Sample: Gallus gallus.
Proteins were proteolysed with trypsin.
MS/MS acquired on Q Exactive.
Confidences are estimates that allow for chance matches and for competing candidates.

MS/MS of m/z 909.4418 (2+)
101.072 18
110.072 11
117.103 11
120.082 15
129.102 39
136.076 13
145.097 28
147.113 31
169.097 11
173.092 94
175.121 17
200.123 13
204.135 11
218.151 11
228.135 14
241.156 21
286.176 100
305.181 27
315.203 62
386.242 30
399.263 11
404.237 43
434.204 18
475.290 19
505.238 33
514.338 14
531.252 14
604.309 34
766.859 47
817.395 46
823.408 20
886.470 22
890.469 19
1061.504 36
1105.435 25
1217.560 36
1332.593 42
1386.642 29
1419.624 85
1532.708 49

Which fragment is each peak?
129.102 [y1-H2O] | 145.097 [a2] | 147.113 [y1] | 169.097 [int AP] | 173.092 [b2] | 218.151 [y2] | 286.176 [b3] | 315.203 [y3] | 386.242 [y4] | 399.263 [b4] | 514.338 [y5] | 766.859 [y14(2+)] | 817.395 [b8] | 823.408 [y15(2+)] | 886.470 [y8] | 1217.560 [y11] | 1332.593 [y12] | 1419.624 [y13] | 1532.708 [y14]

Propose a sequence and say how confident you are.
1) TAILSDSEDENEKAPAK, probability 99%

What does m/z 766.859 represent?
Identity of m/z 766.859: y14(2+) - the last 14 residues (LSDSEDENEKAPAK), charge 2+.